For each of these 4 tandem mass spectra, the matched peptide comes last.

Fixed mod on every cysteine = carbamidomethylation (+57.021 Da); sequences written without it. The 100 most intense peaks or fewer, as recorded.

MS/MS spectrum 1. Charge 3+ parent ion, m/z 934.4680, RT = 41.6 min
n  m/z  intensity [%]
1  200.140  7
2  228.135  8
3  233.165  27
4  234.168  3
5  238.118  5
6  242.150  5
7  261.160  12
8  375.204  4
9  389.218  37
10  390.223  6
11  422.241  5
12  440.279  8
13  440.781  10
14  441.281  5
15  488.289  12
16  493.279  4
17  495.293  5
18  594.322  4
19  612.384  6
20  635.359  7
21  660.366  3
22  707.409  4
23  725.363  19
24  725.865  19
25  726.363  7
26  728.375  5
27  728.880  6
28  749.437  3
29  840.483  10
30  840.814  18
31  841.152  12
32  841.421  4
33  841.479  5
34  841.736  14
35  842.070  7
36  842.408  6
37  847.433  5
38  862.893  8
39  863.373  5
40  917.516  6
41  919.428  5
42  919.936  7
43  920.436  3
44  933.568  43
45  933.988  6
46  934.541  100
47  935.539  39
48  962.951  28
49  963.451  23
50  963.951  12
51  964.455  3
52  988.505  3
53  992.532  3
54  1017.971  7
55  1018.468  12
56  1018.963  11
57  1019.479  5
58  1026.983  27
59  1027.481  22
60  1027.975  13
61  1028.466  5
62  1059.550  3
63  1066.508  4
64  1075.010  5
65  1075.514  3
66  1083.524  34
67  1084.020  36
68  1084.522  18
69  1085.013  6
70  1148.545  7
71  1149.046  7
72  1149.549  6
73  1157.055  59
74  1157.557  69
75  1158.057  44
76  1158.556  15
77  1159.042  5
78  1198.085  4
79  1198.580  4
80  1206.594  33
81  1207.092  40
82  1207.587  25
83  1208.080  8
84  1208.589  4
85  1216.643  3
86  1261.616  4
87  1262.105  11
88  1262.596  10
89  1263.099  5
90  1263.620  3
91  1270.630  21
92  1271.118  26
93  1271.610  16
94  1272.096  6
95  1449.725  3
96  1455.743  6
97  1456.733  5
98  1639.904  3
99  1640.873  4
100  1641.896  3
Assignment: FIQVFLQSICDGERDENHPNLIR picked at isotope +1
Probability: 90%
Other possibilities: n/a
Calculated mass: 2799.3762 Da; Explained intensity: 65%; Protein match: Glycolipid transfer protein (GLTP, Q9NZD2); Taxon: Homo sapiens; Precursor neutral mass: 2800.382 Da (M+1 peak)
Fragment annotation:
- 200.140: internal QV-CO
- 228.135: internal QV
- 233.165: a2
- 234.168: a2 M+1
- 242.150: internal IQ
- 261.160: b2
- 375.204: internal QVF
- 389.218: b3
- 390.223: b3 M+1
- 488.289: b4
- 612.384: y5
- 635.359: b5
- 725.363: y12++
- 725.865: y12++ M+1
- 726.363: y12++ M+2
- 749.437: y6
- 847.433: b14++
- 862.893: y14++
- 919.428: y15++
- 919.936: y15++ M+1
- 920.436: y15++ M+2
- 962.951: y16++
- 963.451: y16++ M+1
- 963.951: y16++ M+2
- 964.455: y16++ M+3
- 992.532: y8
- 1017.971: b17-NH3++
- 1018.468: y17-NH3++
- 1018.963: y17-NH3++ M+1
- 1026.983: y17++
- 1027.481: y17++ M+1
- 1027.975: y17++ M+2
- 1075.010: y18-NH3++
- 1075.514: y18-NH3++ M+1
- 1083.524: y18++
- 1084.020: y18++ M+1
- 1084.522: y18++ M+2
- 1148.545: y19-NH3++
- 1149.046: y19-NH3++ M+1
- 1149.549: y19-NH3++ M+2
- 1157.055: y19++
- 1157.557: y19++ M+1
- 1158.057: y19++ M+2
- 1158.556: y19++ M+3
- 1198.085: y20-NH3++
- 1198.580: y20-NH3++ M+1
- 1206.594: y20++
- 1207.092: y20++ M+1
- 1207.587: y20++ M+2
- 1208.080: y20++ M+3
- 1261.616: y21-H2O++
- 1262.105: y21-NH3++
- 1262.596: y21-NH3++ M+1
- 1263.099: y21-NH3++ M+2
- 1270.630: y21++
- 1449.725: y12

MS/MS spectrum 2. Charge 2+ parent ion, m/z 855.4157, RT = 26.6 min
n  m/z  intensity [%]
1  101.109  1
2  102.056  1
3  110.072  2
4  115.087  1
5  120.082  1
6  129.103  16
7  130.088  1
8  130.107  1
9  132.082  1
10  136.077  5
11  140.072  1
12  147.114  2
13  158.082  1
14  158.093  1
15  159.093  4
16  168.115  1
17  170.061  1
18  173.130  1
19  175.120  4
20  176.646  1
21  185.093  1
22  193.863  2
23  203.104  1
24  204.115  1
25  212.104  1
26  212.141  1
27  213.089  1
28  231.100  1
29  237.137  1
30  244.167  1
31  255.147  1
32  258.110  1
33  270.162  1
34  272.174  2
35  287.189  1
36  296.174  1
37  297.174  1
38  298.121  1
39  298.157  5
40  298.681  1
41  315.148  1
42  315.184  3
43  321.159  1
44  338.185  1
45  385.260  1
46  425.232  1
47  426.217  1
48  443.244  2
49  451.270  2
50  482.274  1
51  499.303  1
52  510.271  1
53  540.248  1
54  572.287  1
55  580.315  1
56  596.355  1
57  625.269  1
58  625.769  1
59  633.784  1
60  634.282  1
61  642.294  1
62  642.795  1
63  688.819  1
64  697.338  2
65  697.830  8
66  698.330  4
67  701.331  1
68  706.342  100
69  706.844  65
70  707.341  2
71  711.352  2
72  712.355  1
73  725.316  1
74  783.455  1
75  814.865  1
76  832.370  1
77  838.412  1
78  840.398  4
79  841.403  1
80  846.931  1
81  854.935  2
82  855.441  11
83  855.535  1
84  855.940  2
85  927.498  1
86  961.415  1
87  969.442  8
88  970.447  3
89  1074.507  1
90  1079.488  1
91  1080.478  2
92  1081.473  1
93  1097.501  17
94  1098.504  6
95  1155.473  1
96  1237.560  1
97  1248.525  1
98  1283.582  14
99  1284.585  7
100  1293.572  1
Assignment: [Acetyl]-QKKWQEEMELYR
Probability: 90%
Other possibilities: n/a
Calculated mass: 1708.8243 Da; Explained intensity: 79%; Protein match: Apolipoprotein A-I (APOA1, P02647); Taxon: Homo sapiens; Precursor neutral mass: 1708.817 Da
Fragment annotation:
- 101.109: Imm-K
- 102.056: Imm-E
- 136.077: Imm-Y
- 158.093: y1-NH3
- 159.093: Imm-W
- 175.120: y1
- 258.110: internal QE
- 287.189: internal KW-CO
- 315.148: internal WQ
- 315.184: internal KW
- 321.159: y2-NH3
- 338.185: y2
- 443.244: internal KWQ
- 451.270: y3
- 540.248: y8-H2O++
- 572.287: internal KWQE
- 580.315: y4
- 633.784: y9-NH3++
- 634.282: y9-NH3++ M+1
- 642.294: y9++
- 642.795: y9++ M+1
- 697.338: y10-H2O++
- 697.830: y10-NH3++
- 698.330: y10-NH3++ M+1
- 706.342: y10++
- 706.844: y10++ M+1
- 707.341: y10++ M+2
- 711.352: y5
- 712.355: y5 M+1
- 840.398: y6
- 841.403: y6 M+1
- 969.442: y7
- 970.447: y7 M+1
- 1079.488: y8-H2O
- 1080.478: y8-NH3
- 1081.473: y8-NH3 M+1
- 1097.501: y8
- 1098.504: y8 M+1
- 1283.582: y9
- 1284.585: y9 M+1

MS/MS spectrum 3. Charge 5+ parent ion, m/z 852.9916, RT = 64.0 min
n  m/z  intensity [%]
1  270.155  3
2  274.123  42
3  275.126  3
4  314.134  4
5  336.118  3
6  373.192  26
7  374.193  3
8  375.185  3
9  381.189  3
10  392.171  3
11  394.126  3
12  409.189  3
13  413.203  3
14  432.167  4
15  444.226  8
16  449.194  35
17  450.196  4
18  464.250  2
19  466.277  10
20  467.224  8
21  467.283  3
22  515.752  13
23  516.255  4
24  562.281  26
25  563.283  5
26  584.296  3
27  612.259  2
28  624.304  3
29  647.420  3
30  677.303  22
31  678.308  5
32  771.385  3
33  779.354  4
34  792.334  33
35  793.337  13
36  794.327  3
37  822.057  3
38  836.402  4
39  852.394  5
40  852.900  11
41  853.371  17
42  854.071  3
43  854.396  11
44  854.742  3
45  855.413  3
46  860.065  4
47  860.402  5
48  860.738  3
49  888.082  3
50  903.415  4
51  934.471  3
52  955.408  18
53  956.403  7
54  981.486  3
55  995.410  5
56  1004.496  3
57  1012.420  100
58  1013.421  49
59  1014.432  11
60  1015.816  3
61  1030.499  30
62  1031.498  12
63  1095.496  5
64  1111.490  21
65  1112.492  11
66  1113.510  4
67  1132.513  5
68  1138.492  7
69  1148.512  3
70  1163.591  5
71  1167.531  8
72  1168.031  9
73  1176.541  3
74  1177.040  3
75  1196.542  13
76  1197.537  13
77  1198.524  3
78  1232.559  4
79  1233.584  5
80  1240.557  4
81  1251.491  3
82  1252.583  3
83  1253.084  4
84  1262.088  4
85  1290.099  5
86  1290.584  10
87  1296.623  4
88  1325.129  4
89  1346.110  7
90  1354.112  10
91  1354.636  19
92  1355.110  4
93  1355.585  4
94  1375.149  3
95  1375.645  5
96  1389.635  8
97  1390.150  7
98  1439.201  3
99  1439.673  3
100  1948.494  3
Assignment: CIVAPDTVIHCEGEPIKREDEEESLNEVGYDDIGGCR
Probability: 90%
Other possibilities: n/a
Calculated mass: 4259.9046 Da; Explained intensity: 57%; Protein match: Transitional endoplasmic reticulum ATPase (VCP, P55072); Taxon: Homo sapiens; Precursor neutral mass: 4259.922 Da
Fragment annotation:
- 274.123: b2
- 275.126: b2 M+1
- 314.134: internal PDT
- 336.118: internal GYD
- 373.192: b3
- 374.193: b3 M+1
- 392.171: y3
- 394.126: internal YDD
- 413.203: internal PDTV
- 432.167: y4-NH3
- 444.226: b4
- 449.194: y4
- 450.196: y4 M+1
- 562.281: y5
- 563.283: y5 M+1
- 612.259: y11-NH3++
- 677.303: y6
- 678.308: y6 M+1
- 792.334: y7
- 793.337: y7 M+1
- 860.065: b22+++
- 860.402: b22+++ M+1
- 860.738: b22+++ M+2
- 955.408: y8
- 956.403: y8 M+1
- 995.410: y9-NH3
- 1012.420: y9
- 1013.421: y9 M+1
- 1014.432: y9 M+2
- 1111.490: y10
- 1112.492: y10 M+1
- 1290.584: b34+++
- 1354.112: b23++

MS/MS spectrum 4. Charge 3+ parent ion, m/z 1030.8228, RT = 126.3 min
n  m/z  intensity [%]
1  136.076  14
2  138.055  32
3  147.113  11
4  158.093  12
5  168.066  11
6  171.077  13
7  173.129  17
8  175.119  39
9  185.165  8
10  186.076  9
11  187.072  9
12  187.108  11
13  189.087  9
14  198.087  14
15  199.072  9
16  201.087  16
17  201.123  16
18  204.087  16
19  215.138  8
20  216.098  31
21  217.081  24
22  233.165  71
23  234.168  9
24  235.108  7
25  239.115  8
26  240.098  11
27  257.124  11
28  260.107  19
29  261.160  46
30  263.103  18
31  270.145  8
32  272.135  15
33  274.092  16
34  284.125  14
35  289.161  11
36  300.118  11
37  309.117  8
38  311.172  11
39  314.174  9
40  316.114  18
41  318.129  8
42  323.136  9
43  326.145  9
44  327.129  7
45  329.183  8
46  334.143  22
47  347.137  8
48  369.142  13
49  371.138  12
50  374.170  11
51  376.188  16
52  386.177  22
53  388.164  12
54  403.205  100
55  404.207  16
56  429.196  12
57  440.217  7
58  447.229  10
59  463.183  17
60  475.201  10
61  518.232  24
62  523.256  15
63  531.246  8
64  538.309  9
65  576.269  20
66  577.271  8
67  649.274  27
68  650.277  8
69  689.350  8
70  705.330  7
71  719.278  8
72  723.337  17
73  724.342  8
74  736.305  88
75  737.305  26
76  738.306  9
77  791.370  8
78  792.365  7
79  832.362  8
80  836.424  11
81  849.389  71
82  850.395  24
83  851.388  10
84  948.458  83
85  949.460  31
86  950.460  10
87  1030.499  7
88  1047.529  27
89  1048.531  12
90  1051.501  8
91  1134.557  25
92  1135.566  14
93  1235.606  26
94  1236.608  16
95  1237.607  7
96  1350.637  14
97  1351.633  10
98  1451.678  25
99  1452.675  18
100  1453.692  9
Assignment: HSVFDAELSQLQTQVGDTSVVLSMDNNR
Probability: 90%
Other possibilities: n/a
Calculated mass: 3089.4724 Da; Explained intensity: 50%; Protein match: Keratin, type II cytoskeletal 75 (KRT75, O95678); Taxon: Homo sapiens; Precursor neutral mass: 3089.447 Da
Fragment annotation:
- 158.093: y1-NH3
- 175.119: y1
- 272.135: y2-NH3
- 289.161: y2
- 311.172: internal LSQ-H2O
- 314.174: internal AEL
- 316.114: internal DAE
- 329.183: internal LSQ
- 334.143: internal FDA
- 386.177: y3-NH3
- 403.205: y3
- 404.207: y3 M+1
- 429.196: internal DAEL
- 463.183: internal FDAE
- 518.232: y4
- 649.274: y5
- 650.277: y5 M+1
- 719.278: y6-NH3
- 736.305: y6
- 737.305: y6 M+1
- 738.306: y6 M+2
- 832.362: y7-NH3
- 849.389: y7
- 850.395: y7 M+1
- 948.458: y8
- 949.460: y8 M+1
- 950.460: y8 M+2
- 1047.529: y9
- 1048.531: y9 M+1
- 1134.557: y10
- 1135.566: y10 M+1
- 1235.606: y11
- 1236.608: y11 M+1
- 1237.607: y11 M+2
- 1350.637: y12
- 1351.633: y12 M+1

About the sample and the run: The sample under study is from Homo sapiens. For these spectra the fragmentation method was HCD.